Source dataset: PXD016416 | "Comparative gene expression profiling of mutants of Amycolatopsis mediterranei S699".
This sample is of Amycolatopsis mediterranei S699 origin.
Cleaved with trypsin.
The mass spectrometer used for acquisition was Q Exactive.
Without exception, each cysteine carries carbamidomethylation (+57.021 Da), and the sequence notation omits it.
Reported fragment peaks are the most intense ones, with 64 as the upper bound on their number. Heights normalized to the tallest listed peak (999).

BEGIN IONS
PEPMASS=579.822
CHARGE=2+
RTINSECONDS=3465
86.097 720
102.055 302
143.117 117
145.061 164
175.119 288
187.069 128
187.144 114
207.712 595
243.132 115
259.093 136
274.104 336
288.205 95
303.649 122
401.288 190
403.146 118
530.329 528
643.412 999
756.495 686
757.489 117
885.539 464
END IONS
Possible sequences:
#1 SGEELLEILR (confidence 99%)
Molecular formula: C50H87N13O18; Share of listed intensity explained: 83%; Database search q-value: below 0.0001; Species: Amycolatopsis mediterranei; Observed mass: 1157.629 Da; Order not shown by the fragments: S1-G2
Fragment annotation: 643.412 is y5, 86.097 is L/I immonium, 756.495 is y6, 530.329 is y4, 885.539 is y7, 274.104 is b3, 102.055 is E immonium, 175.119 is y1, 401.288 is y3, 145.061 is b2, 259.093 is internal EE, 187.069 is internal GE, 403.146 is b4, 243.132 is internal EL, 288.205 is y2